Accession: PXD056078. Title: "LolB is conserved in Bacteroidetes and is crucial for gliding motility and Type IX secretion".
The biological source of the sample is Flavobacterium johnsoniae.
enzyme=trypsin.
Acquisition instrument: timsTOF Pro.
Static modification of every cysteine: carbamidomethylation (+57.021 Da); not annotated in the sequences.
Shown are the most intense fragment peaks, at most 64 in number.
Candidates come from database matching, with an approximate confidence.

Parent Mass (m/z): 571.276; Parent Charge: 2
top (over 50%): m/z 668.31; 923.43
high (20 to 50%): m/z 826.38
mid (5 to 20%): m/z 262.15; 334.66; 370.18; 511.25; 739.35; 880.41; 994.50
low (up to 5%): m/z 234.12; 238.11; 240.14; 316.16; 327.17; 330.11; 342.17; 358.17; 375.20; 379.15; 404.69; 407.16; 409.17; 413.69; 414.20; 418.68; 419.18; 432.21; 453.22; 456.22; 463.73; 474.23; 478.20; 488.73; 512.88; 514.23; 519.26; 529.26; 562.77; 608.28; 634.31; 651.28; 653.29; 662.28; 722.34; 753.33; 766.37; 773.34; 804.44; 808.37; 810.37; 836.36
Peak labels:
  262.15 y2+ +SR
  514.23 y4+ +HD
  668.31 y6+ +PG
  334.66 y6++
  739.35 y7+ +A
  370.18 y7++
  826.38 y8+ +S
  413.69 y8++
  923.43 y9+ +P
  316.16 b3+ +FAP
  474.23 b5+ +SA
  880.41 b9+
  651.28 y6-NH3+
  808.37 y8-H2O+
  404.69 y8-H2O++
  453.22 y9-H2O++
  488.73 y10-H2O++
  456.22 b5-H2O+
  562.77 p-NH3++
  327.17 int APSA
Putative peptide: FAPSAPGHDSR [99%]
Mods: none; Formula: C49H72N16O16; Intensity explained: 82%; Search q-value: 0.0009; Peptide ends: one end was not made by the enzyme; Residues the ladder does not order: F1-A2, P6-G7, H8-D9, S10-R11